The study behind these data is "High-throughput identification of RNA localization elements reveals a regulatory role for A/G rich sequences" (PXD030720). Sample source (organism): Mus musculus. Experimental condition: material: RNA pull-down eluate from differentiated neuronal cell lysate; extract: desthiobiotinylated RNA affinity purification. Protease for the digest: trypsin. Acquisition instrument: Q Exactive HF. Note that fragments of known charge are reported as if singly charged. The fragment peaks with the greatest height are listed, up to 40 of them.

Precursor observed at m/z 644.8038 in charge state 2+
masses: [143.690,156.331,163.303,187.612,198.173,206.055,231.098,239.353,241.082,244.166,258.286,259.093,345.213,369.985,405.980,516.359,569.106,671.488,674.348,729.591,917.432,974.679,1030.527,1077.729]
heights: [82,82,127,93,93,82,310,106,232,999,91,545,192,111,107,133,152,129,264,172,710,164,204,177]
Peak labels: y2 +PK 244.166; y3 +T 345.213; y6 +NQS 674.348; y8 +NE 917.432; y9 +L 1030.527; b2 +EE 259.093; b2-H2O 241.082; a2 231.098
Best match: EELNENQSTPK
Match confidence: 0.99
Mods: none
Molecular formula: C52H85N15O23
Calculated mass: 1287.5943 Da
Error: -1.0 ppm
Source protein: Serine/threonine-protein kinase TAO1 (Taok1, Q5F2E8)
Measured neutral mass: 1287.593 Da
Order not shown by the fragments: N4-E5, N6-S8, P10-K11